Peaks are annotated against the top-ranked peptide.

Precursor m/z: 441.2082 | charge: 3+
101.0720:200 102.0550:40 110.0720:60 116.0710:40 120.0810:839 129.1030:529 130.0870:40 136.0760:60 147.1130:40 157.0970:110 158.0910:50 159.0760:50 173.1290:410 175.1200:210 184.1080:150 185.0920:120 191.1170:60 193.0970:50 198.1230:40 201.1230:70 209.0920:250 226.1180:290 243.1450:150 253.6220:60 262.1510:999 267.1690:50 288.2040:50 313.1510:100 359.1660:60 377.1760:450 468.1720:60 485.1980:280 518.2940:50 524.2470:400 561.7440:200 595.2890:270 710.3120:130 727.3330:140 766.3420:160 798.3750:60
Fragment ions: {"262.1510": "y2", "120.0810": "Imm-F", "377.1760": "y3", "524.2470": "y4", "226.1180": "b2-NH3", "485.1980": "internal PSQGD", "595.2890": "y5", "175.1200": "y1", "101.0720": "Imm-Q", "243.1450": "b2", "727.3330": "b7", "710.3120": "y6", "185.0920": "internal PS", "157.0970": "internal PS-CO", "313.1510": "internal PSQ", "253.6220": "y4-H2O++", "359.1660": "y3-H2O", "798.3750": "b8", "158.0910": "y1-NH3"}
Best match: NKPSQGDAFN(+0.98)SR
Reliability: confident
Modified residues: deamidation on N10
Chemical formula: C54H84N18O21
Precursor error: -2.3 ppm
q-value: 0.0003
Species: Mus musculus
Measured neutral mass: 1320.603 Da

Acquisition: Sampled organism(s): Mus musculus. Sample conditions: material: brain. Enzyme used for proteolysis: trypsin. Instrument: Q Exactive.